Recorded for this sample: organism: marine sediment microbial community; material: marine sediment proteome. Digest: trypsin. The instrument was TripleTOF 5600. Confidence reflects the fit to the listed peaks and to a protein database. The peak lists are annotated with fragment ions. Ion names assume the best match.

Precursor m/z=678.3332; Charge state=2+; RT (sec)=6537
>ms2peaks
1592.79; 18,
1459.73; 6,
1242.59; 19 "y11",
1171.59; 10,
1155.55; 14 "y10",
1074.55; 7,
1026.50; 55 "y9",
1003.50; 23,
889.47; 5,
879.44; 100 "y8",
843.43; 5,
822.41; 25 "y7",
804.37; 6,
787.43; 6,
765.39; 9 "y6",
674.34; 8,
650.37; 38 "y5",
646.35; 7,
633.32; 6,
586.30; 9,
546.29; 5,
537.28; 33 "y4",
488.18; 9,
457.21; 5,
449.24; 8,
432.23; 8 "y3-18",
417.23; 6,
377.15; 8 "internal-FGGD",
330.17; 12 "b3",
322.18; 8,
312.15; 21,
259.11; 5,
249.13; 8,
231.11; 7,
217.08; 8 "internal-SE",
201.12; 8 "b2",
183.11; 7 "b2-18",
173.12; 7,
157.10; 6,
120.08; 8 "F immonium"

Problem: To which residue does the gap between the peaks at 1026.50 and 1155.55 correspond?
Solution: The match is glutamate (E): gap 129.05, residue mass 129.04.

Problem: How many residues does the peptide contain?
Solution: 12 residues in total.

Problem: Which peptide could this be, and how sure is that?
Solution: LSEFGGDISQFR
Reliability: almost certain

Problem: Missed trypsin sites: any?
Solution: No site was missed.

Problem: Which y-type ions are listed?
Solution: y4, y5, y6, y7, y8, y9, y10 and y11.